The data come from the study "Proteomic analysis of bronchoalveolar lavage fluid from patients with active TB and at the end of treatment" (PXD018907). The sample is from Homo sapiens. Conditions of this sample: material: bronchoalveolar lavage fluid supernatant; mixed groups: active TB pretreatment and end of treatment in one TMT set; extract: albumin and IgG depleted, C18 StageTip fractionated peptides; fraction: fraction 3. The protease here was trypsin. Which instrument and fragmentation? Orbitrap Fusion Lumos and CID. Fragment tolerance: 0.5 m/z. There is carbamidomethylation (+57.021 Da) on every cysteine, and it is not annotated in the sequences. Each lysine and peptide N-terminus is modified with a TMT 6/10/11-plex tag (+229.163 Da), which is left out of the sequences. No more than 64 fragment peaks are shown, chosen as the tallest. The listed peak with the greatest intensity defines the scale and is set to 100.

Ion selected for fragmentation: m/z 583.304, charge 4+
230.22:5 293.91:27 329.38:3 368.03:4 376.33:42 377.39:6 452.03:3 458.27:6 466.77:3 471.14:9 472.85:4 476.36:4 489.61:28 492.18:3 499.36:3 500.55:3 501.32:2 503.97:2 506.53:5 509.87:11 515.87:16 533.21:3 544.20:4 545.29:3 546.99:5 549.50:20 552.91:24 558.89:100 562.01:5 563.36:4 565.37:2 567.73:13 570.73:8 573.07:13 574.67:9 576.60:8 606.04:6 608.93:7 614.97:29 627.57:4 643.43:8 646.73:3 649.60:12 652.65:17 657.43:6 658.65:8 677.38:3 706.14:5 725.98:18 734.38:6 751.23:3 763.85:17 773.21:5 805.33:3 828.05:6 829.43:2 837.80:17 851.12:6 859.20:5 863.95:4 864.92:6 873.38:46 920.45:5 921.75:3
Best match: VFSNGADLSGVTEEAPLK, carrying a calcium ion in place of two protons (+37.947 Da) at an undetermined site
Assignment confidence: 90%
Source protein: Alpha-1-antitrypsin (SERPINA1, P01009)
Marked peaks:
- y3++, 293.91
- y1, 376.33
- y1 13C, 377.39
- b2-H2O, 458.27
- b2, 476.36
- y2, 489.61
- b3, 563.36
- y9++, 606.04
- y10++, 649.60
- y4, 657.43
- b4, 677.38
- b5, 734.38
- y12++ or b13-H2O++, 763.85
- b6, 805.33
- b14++, 837.80
- b15++, 873.38
- b7, 920.45